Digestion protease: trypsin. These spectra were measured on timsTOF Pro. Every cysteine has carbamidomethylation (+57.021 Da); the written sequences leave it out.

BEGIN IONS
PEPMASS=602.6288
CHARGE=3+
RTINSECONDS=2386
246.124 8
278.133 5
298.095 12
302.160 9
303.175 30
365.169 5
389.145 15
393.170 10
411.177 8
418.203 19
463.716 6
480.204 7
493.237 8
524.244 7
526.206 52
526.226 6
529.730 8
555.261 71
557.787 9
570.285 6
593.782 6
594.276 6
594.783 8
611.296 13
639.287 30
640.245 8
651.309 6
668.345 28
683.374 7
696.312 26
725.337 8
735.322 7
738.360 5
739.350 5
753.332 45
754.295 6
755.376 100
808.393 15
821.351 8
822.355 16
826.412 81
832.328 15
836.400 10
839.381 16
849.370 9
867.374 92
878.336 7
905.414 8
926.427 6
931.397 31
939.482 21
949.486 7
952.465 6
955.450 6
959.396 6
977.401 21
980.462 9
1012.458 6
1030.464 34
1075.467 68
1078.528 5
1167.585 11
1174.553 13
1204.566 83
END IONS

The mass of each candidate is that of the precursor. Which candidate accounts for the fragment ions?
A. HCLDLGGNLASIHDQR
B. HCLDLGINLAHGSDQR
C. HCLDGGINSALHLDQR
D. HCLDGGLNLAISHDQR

Chosen: A (HCLDLGGNLASIHDQR). Count the b and y ions that match: 16 for A, 8 for B, 10 for C and 14 for D.

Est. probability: 0.99
Interpreted peaks:
303.175,y2
418.203,y3
555.261,y4
278.133,y4^2+
668.345,y5
755.376,y6
826.412,y7
1167.585,y11
298.095,b2
411.177,b3
526.206,b4
639.287,b5
696.312,b6
753.332,b7
867.374,b8
980.462,b9
651.309,y5-17
738.360,y6-17
808.393,y7-18
393.170,b3-18
735.322,b7-18
849.370,b8-18
611.296,a5
725.337,a7
839.381,a8
952.465,a9
389.145,internal CLD